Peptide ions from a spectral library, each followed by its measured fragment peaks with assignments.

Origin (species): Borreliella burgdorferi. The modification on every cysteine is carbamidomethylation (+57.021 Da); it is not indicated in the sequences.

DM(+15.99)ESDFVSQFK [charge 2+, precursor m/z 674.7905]
101.071 11 imm. Q
102.055 17 imm. E
120.081 52 imm. F
129.102 79 y1-18
130.086 16 y1-17
136.076 15
147.113 34 y1
155.082 10
171.077 29
175.119 13
178.209 34
182.045 100
182.093 10
185.165 13
199.072 34 b2-64
200.103 10
214.156 11
216.098 20 internal-SQ
228.135 11
244.093 11
246.044 27
260.198 22
263.071 45 b2
270.088 39
281.162 10
294.182 35 y2
328.115 15 b3-64
350.137 11 internal-SDF
392.114 14 b3
404.231 11 y3-18
509.275 69 y4
608.343 23 y5
719.399 13
755.413 24 y6
866.467 10
870.441 22 y7
957.474 44 y8
1069.509 11
1086.517 40 y9
1137.598 13
Reliability: 99%

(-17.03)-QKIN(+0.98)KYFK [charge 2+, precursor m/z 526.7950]
84.081 8 imm. K-17
86.096 100 imm. L/I
86.100 4
120.081 4 imm. F
129.102 16 y1-18
130.086 5 y1-17
147.113 7 y1
173.128 6
178.211 3
183.113 5
201.123 4
212.103 6
240.134 10 b2
244.129 3
258.145 3
261.156 8
268.129 3
326.146 6
327.130 4
355.162 5
365.146 6
375.199 3
383.156 15
420.188 4
422.240 3
438.199 6
454.241 3
455.225 18
468.246 6 b4
472.252 55
504.791 3
569.310 3
585.336 15 y4
700.363 12 y5
826.411 3
852.459 4
939.491 13
940.467 9
949.474 7
967.485 14
Reliability: 99%

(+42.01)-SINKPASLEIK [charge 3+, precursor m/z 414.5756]
86.097 100 imm. L/I
102.055 7 a1
120.081 5
129.102 46 y1-18
130.086 24 y1-17
136.076 8
147.113 36 y1
157.134 5
209.092 6
215.139 19 a2
225.099 7
226.083 5
226.119 10
242.187 5 y2-18
243.134 7 b2
260.197 33 y2
337.151 6
373.282 6
385.173 5
412.220 5
483.221 6
500.296 5 y9^2
546.808 9
555.812 15
610.295 9
628.404 5
710.348 4
723.379 7
738.343 6
739.436 11 y7-18
757.446 15 y7
805.421 5
806.412 5
823.432 6
833.417 4
834.406 5
836.463 8
851.426 6
869.437 5
885.541 6 y8
Reliability: 98%